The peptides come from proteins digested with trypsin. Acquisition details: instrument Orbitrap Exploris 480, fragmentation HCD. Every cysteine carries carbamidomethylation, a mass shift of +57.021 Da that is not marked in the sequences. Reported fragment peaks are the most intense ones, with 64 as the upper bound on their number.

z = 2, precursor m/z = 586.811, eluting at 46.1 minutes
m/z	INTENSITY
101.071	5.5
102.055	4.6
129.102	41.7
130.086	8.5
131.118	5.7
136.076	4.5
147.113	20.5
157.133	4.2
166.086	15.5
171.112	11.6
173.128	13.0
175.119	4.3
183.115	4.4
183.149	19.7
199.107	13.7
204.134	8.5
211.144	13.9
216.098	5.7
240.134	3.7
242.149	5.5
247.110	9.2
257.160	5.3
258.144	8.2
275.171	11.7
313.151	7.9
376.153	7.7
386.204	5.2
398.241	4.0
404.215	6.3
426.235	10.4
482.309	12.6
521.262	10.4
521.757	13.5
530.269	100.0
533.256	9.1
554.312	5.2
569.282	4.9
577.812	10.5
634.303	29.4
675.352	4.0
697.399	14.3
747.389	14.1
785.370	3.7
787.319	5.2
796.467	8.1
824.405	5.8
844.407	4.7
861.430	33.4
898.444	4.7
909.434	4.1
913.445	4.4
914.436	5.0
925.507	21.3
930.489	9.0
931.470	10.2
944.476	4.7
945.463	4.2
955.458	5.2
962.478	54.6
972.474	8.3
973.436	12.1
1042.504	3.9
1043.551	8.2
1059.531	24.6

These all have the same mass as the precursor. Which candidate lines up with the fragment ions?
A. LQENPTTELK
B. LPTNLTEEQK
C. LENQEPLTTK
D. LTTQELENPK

(B)
Series b and y, matched ions: 5 for A, 13 for B, 5 for C and 3 for D.

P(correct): 0.99
Peak assignments: y9++ at 530.269, y8+ at 962.478, y1-H2O+ at 129.102, y7+ at 861.430, y5+ at 634.303, y9+ at 1059.531, y1+ at 147.113, a2+ at 183.149, y6+ at 747.389, b2+ at 211.144, PT internal at 199.107, y9-NH3++ at 521.757, y2+ at 275.171, PT-CO internal at 171.112, b4+ at 426.235, y9-H2O++ at 521.262, y4+ at 533.256, y1-NH3+ at 130.086, y2-NH3+ at 258.144, PTN internal at 313.151, y3+ at 404.215, TN internal at 216.098, immonium Q at 101.071, y2-H2O+ at 257.160, y3-H2O+ at 386.204, y7-NH3+ at 844.407, b8+ at 898.444, immonium E at 102.055, a4+ at 398.241, y9-NH3+ at 1042.504
Looks chimeric with: VM(+15.99)EVSQPPIR [z=2] - y1+ at 175.119, b2+ at 247.110, b3+ at 376.153, y4+ at 482.309, y6+ at 697.399, y7+ at 796.467, y8+ at 925.507